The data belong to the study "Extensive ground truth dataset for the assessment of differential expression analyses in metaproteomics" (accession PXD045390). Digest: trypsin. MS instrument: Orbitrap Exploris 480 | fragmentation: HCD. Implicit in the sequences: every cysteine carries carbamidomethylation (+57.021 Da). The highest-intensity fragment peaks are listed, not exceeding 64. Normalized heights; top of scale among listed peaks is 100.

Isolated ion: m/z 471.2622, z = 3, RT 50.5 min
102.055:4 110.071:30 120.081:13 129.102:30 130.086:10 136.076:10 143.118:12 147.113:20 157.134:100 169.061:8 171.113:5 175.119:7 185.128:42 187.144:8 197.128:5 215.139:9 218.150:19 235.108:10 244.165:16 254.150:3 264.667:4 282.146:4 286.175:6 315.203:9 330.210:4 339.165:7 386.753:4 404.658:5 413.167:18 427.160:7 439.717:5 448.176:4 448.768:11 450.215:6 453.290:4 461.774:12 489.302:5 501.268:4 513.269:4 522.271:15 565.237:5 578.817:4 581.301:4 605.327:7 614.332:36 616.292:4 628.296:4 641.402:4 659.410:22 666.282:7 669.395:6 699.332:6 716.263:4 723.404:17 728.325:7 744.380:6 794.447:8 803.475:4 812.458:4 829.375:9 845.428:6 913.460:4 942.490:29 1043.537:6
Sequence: AIALTPTKDADAPK, probability 99%
Formula: C62H106N16O21; Error: -5.0 ppm; Share of listed intensity explained: 53%; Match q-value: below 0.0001; Measured neutral mass: 1410.765 Da; Residues the ladder does not order: A1-I2, T7-K8, A10-D11
Identified fragments: 157.134 = a2+, 185.128 = b2+, 614.332 = y12++, 129.102 = y1-H2O+, 942.490 = y9+, 147.113 = y1+, 244.165 = y2+, 522.271 = y10++, 130.086 = y1-NH3+, 315.203 = y3+, 215.139 = internal LT, 187.144 = internal LT-CO, 605.327 = y12-H2O++, 1043.537 = y10+, 286.175 = internal ALT, 845.428 = y8+, 197.128 = internal LT-H2O, 513.269 = y10-H2O++, 616.292 = y6+, 501.268 = y5+, 578.817 = y11++, 628.296 = internal PTKDAD